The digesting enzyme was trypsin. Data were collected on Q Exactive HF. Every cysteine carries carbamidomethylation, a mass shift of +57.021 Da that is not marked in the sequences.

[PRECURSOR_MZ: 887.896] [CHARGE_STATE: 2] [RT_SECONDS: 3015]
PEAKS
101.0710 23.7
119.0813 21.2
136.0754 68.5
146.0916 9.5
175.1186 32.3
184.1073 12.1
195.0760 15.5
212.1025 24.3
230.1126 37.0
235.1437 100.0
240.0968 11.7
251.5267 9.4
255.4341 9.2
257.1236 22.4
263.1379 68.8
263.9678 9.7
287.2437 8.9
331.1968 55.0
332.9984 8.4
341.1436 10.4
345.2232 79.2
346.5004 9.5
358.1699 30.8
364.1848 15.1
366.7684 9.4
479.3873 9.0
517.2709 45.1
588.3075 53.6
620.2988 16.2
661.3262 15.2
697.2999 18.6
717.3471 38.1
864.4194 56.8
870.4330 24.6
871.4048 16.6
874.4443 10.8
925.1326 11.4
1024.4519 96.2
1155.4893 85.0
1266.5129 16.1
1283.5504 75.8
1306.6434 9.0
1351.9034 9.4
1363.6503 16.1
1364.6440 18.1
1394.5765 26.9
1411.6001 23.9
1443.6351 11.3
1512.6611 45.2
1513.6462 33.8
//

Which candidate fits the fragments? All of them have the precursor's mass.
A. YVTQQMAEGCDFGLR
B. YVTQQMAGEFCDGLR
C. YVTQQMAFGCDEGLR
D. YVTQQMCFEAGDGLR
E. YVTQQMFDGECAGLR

Final answer: D, YVTQQMCFEAGDGLR. The b and y ion matches total 10 for A, 10 for B, 10 for C, 14 for D and 10 for E.

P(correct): 0.99
Matched peaks: 175.1186 is y1, 345.2232 is y3, 517.2709 is y5, 588.3075 is y6, 717.3471 is y7, 864.4194 is y8, 1024.4519 is y9, 1155.4893 is y10, 1283.5504 is y11, 1411.6001 is y12, 1512.6611 is y13, 263.1379 is b2, 364.1848 is b3, 620.2988 is b5, 1266.5129 is y11-NH3, 1394.5765 is y12-NH3, 697.2999 is y12-H2O 2+, 235.1437 is a2, 212.1025 is internal TQ-H2O, 230.1126 is internal TQ, 257.1236 is internal QQ, 358.1699 is internal TQQ, 101.0710 is immonium Q, 136.0754 is immonium Y